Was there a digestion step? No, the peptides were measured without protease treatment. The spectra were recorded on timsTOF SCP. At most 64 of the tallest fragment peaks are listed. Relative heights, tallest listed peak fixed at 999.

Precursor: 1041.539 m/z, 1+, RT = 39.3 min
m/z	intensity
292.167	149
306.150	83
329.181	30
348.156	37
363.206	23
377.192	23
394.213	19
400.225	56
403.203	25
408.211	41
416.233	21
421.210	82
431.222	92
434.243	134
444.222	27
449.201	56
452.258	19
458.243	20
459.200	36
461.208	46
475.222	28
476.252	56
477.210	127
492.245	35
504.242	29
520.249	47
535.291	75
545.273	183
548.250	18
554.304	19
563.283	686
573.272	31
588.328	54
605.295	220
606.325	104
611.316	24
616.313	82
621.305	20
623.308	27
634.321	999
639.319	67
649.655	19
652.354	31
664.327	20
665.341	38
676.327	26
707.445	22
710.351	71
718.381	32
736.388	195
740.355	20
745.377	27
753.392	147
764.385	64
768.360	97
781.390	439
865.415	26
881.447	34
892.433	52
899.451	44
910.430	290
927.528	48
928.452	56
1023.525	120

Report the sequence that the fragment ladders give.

The precursor, m/z 1041.539 with charge state 1+, has neutral mass 1040.532 Da.

The y ladder begins at 19.018 (water plus a proton) and is read from the C-terminus:
y(n) 408.211: +389.193 = an unread stretch
y(n) 736.388: +328.177 = an unread stretch
y(n) 899.451: +163.063 = Y
Subtract the last y ion from the whole peptide (MH+): 142.09 = a mass that would fit A + A

Starting from a proton (1.007), the b series reads from the N-terminus:
b(n) 434.243: +433.236 = an unread stretch
b(n) 563.283: +129.040 = E
b(n) 634.321: +71.038 = A
b(n) 781.390: +147.069 = F
b(n) 910.430: +129.040 = E
What remains between the final b ion and the whole peptide (MH+, less water)? 113.10 = L/I

b 434.243 plus y 736.388 differs from the neutral mass plus two protons by 128.08 = K

Reading, N- to C-terminus: {142.09}YKEAFEL (unresolved stretches are given as masses). I and L are not distinguished.

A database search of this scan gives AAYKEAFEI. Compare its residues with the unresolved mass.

AA weighs 142.074, for the gap of 142.09.
Its calculated mass is 1040.518 Da, and the precursor gives 1040.532.

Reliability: very high, 99%
Labelled peaks: 292.167 [YK internal] | 329.181 [KEA internal] | 348.156 [EAF internal] | 363.206 [AYK internal] | 403.203 [YKE-H2O internal] | 408.211 [y3] | 416.233 [b4-H2O] | 421.210 [YKE internal] | 434.243 [b4] | 476.252 [KEAF internal] | 492.245 [AYKE internal] | 535.291 [a5] | 545.273 [b5-H2O] | 563.283 [b5] | 606.325 [a6] | 616.313 [b6-H2O] | 634.321 [b6] | 718.381 [y6-H2O] | 736.388 [y6] | 753.392 [a7] | 781.390 [b7] | 881.447 [y7-H2O] | 899.451 [y7] | 910.430 [b8] | 1023.525 [precursor-H2O]